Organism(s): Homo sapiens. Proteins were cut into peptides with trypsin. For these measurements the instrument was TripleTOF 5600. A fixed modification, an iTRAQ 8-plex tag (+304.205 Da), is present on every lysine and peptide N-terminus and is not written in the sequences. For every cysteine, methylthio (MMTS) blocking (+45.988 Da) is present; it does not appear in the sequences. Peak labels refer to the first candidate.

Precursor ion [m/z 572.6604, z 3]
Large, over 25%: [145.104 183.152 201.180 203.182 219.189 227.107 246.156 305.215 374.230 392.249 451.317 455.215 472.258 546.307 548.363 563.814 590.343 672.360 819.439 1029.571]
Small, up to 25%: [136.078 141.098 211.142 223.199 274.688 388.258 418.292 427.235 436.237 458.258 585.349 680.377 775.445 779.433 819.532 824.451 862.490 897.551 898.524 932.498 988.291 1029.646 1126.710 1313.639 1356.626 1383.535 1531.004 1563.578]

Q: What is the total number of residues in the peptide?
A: The peptide is 13 residues long.

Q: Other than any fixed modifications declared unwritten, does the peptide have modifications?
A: No, none.

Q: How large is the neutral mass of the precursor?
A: 1714.959 Da, the result of (m/z minus 1.00728) times 3.

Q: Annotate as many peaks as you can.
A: 672.360: y6+, 472.258: y4+, 305.215: tag ion, 590.343: b3+, 246.156: y2+, 392.249: b1+, 1029.571: y9+, 819.439: y7+, 563.814: y10++, 458.258: y8-NH3++, 897.551: b6+

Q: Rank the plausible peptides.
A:
1. SPTPPLFSLPEAR, secure, 99%

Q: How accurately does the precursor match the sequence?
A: Since the calculated m/z is 572.6593, the error works out to +1.9 ppm.